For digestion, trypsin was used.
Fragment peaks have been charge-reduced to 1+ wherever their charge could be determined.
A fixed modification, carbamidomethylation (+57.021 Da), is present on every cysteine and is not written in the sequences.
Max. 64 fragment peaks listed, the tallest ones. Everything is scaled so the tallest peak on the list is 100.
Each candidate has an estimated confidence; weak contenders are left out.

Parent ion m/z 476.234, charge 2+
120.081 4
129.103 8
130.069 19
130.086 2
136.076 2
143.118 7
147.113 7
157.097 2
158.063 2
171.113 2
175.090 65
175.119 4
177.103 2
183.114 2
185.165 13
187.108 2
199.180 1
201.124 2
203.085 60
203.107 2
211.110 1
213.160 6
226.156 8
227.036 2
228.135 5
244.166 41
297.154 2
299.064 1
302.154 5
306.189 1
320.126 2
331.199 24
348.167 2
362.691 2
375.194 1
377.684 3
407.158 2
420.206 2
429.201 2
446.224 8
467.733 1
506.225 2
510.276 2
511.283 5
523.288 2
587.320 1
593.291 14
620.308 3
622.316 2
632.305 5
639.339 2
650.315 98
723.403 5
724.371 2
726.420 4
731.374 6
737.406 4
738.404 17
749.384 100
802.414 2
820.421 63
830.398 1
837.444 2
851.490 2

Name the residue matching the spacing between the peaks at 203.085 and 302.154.
Taking the difference yields 99.069, in agreement with valine (V), residue mass 99.068.

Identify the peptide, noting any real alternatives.
MAVGFDSPK (confidence 0.99)

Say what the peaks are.
immonium F 120.08, y1-H2O+ 129.10, y1-NH3+ 130.09, int(AV-CO) 143.12, y1+ 147.11, int(VG) 157.10, int(AV) 171.11, a2+ 175.09, b2+ 203.09, y2-H2O+ 226.16, int(AVG) 228.14, y2+ 244.17, y5++ 297.15, b3+ 302.15, int(GFD) 320.13, y3+ 331.20, y7++ 375.19, int(GFDS) 407.16, y4-NH3+ 429.20, y4+ 446.22, y5+ 593.29, y6-H2O+ 632.31, y6+ 650.32, y7-H2O+ 731.37, y7+ 749.38, y8-H2O+ 802.41, y8+ 820.42

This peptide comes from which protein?
SFRICE_001233 (SFRICE_001233, A0A2H1VSA4, Spodoptera frugiperda), residues 128 to 136; it is shared, with other genes numbering 2.